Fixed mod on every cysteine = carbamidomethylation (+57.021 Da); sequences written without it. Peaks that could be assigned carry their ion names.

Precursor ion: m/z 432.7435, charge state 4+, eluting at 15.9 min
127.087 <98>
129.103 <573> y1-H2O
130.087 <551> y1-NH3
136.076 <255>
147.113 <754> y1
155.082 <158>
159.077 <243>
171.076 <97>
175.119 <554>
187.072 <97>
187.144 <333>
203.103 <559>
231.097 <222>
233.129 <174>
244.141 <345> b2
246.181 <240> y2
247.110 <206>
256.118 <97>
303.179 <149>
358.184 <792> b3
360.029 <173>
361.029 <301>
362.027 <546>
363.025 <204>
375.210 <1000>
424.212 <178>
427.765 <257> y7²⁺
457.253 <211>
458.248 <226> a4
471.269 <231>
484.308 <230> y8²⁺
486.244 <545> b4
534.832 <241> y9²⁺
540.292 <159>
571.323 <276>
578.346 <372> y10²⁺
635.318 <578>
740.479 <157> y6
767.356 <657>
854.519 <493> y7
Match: RSNQSSTINQRPLVK
Est. probability: 99%
Formula: C71H126N26O24
Calculated mass: 1726.9438 Da
Intensity explained: 43%
Bonds covered: 10 of 14
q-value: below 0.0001
Protein match: DNA-directed RNA polymerase subunit beta (rpoB, A1B015)
Location: 781-795
Species: Paracoccus denitrificans
Measured neutral mass: 1726.945 Da
Residues the ladder does not order: R1-S2, Q10-L13

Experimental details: Species of origin: Paracoccus denitrificans PD1222. The sample: strain: PD1222; material: cells; time: mid-exponential phase; extract: SDS lysate, tryptic peptides (SP3). Proteolysis was carried out with trypsin. Run on Q Exactive.